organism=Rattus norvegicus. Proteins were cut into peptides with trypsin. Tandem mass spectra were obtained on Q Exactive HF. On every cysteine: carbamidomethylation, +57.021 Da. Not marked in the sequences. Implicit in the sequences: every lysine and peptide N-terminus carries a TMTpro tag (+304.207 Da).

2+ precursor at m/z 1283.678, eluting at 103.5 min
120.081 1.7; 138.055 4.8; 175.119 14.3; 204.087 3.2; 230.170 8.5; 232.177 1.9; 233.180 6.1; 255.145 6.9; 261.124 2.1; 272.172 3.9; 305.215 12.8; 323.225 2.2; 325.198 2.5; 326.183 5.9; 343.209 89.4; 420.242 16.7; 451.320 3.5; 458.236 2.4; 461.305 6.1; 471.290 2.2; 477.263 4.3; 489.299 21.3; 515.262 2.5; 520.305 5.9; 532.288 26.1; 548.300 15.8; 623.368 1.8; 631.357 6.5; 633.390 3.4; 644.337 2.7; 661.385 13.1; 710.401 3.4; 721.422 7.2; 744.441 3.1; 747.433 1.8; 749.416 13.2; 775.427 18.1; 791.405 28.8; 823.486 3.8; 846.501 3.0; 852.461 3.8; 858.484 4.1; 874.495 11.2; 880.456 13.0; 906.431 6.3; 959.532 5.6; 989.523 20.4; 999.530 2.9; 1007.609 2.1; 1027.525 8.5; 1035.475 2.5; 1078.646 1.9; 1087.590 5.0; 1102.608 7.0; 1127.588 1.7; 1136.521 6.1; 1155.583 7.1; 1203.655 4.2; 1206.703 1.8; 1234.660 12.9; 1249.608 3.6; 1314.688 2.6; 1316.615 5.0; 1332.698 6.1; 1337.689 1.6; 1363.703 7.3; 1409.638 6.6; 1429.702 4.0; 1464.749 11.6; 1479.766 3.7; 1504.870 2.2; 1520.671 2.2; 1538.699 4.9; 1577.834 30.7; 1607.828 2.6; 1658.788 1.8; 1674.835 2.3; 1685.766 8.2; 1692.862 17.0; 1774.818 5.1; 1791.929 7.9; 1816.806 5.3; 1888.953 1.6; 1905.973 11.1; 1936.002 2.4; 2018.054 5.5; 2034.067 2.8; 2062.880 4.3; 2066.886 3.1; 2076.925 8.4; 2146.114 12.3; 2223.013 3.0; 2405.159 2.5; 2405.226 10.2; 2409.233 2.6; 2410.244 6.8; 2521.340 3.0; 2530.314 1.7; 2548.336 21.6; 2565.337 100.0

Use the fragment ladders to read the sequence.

The 2+ precursor at m/z 1283.678 corresponds to a neutral mass of 2565.341 Da.

The y-ion series, read from the C-terminus, with a start of 19.018 (water plus a proton):
y1 175.119: +156.101 = R
y2 272.172: +97.053 = P
y4 532.288: +260.116 = tentatively L/I + M(+15.99), or P + Y, order unknown
y5 631.357: +99.069 = V
y6 744.441: +113.084 = L/I
y7 858.484: +114.043 = N
y8 959.532: +101.048 = T
y9 1087.590: +128.058 = Q
y10 1234.660: +147.070 = F
y11 1363.703: +129.043 = E
y12 1464.749: +101.046 = T
y13 1577.834: +113.085 = L/I
y14 1692.862: +115.028 = D
y15 1791.929: +99.067 = V
y16 1905.973: +114.044 = N
How far from the last y ion to MH+? 660.38 = unidentified residues

Take a proton (1.007) as the start and read the b series from the N-terminus:
b1 420.242: +419.235 = D with the terminal +304.21
b2 477.263: +57.021 = G
b3 548.300: +71.037 = A
b4 661.385: +113.085 = L/I
b5 775.427: +114.042 = N
b6 874.495: +99.068 = V
b7 989.523: +115.028 = D
b8 1102.608: +113.085 = L/I
b9 1203.655: +101.047 = T
b10 1332.698: +129.043 = E
b11 1479.766: +147.068 = F
b12 1607.828: +128.062 = Q
b? 1936.002: +328.174 = unidentified residues

These steps get as far as DGALNVDLTEFQTNLV(260.116 Da)PR, leaving the gaps open. L stands for leucine or isoleucine, which have the same mass.

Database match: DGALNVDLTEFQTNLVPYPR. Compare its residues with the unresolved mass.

PY weighs 260.116, for the gap of 260.116.
The peptide's calculated mass is 2565.340 Da.

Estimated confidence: firm
Peaks accounted for: 1577.834: y13, 532.288: y4, 989.523: b7, 775.427: b5, 1692.862: y14, 420.242: b1, 548.300: b3, 175.119: y1, 661.385: b4, 1234.660: y10, 305.215: cleaved tag, 1464.749: y12, 874.495: b6, 1905.973: y16, 1791.929: y15, 1363.703: y11, 1102.608: b8, 255.145: y2-NH3, 631.357: y5, 1332.698: b10, 520.305: a3, 959.532: y8, 2018.054: b16-NH3, 1087.590: y9, 477.263: b2, 1203.655: b9, 858.484: y7, 272.172: y2, 1479.766: b11, 633.390: a4, 744.441: y6, 846.501: a6, 1607.828: b12, 1314.688: b10-H2O, 515.262: y4-NH3, 1936.002: b15, 747.433: a5, 120.081: imm(F), 1888.953: y16-NH3